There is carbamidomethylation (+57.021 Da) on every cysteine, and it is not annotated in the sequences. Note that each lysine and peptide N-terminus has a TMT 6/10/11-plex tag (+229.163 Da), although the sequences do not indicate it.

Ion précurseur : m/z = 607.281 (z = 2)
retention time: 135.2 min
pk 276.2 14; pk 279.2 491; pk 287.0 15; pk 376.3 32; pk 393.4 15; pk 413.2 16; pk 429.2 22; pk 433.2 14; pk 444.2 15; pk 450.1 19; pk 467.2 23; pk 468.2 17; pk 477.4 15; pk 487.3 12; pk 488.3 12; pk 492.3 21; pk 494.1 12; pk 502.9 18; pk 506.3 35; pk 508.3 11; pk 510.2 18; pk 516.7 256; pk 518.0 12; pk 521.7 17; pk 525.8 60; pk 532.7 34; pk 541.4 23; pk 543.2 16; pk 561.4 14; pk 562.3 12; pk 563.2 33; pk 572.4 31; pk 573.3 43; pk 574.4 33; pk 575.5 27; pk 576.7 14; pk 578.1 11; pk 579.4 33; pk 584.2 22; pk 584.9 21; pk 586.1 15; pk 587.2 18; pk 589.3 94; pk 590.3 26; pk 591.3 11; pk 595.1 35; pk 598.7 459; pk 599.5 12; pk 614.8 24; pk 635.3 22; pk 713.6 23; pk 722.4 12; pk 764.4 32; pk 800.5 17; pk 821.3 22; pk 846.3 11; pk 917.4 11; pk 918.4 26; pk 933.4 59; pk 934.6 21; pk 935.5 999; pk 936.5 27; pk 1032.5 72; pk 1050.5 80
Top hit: FEEEGNPY [99%]
PTMs: only the fixed ones
Elemental formula: C52[13C]4H77N10[15N]O19
Backbone bonds with an ion: 6 of 7
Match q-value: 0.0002
Protein match: Methylcrotonoyl-CoA carboxylase beta chain, mitochondrial (Mccc2, Q5XIT9)
Organism: Rattus norvegicus
Cleavage: one end was not made by the enzyme
Order not shown by the fragments: F1-E2
Labelled peaks: 279.2 = y2; 506.3 = b2; 579.4 = y5; 598.7 = prec-H2O++; 635.3 = b3; 764.4 = b4; 821.3 = b5; 918.4 = b6-NH3; 935.5 = b6; 936.5 = b6 13C; 1032.5 = b7

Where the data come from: Sample source (organism): Rattus norvegicus. Sample details: strain: Han Wistar (RjHan:WI); time: 12 weeks on diet; diet: CDAA and CSAA animals mixed in one TMT plex. Peptides were generated by digestion with trypsin. Fragmentation by CID; spectra measured on Orbitrap Fusion Lumos. Expect fragment mass errors of up to 0.5 m/z.